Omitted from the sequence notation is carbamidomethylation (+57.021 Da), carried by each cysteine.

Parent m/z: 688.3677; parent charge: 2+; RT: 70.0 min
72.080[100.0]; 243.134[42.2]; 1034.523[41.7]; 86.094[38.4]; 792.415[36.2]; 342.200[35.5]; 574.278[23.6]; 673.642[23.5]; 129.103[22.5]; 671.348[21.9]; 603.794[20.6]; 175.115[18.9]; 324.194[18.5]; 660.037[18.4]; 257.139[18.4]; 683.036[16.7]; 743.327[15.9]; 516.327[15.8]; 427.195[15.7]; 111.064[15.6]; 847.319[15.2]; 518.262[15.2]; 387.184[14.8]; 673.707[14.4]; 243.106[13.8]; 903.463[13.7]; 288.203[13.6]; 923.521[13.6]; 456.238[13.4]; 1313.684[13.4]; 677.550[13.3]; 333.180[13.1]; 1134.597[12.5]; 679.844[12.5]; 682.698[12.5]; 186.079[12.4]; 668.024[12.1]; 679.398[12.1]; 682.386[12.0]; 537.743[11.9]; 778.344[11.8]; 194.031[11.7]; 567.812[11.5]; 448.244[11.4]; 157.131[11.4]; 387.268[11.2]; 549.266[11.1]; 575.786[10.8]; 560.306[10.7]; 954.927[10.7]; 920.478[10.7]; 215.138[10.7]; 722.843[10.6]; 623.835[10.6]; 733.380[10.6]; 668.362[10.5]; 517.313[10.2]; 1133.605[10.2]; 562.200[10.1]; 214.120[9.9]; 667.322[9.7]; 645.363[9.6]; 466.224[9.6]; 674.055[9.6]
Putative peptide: ELVNQFEEVLR
Estimated confidence: near certain
Mods: none | Molecular formula: C61H98N16O20 | Calculated mass: 1374.7143 Da | Explained intensity: 41% | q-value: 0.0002 | Protein match: Dienelactone hydrolase domain-containing protein (L484_010046, W9RU12) | Residues the ladder does not order: none
Peak annotations:
ion	m/z
y1	175.115
y2	288.203
y3	387.268
y5	645.363
y6	792.415
y7	920.478
y8	1034.523
y9	1133.605
y10 2+	623.835
b2	243.134
b3	342.200
b4	456.238
y7-NH3	903.463
b3-H2O	324.194
a2	215.138
p-NH3 2+	679.844
V immonium	72.080
L/I immonium	86.094

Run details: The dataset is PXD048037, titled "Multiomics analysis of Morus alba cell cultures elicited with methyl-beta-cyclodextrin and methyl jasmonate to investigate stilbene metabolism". Sampled organism(s): Morus alba. Sample conditions: material: suspension culture cells; extract: total protein, phenol extraction, tryptic digest. Protease for the digest: trypsin. The mass spectrometer used was 6550 iFunnel Q-TOF LC/MS, with CID as the fragmentation method.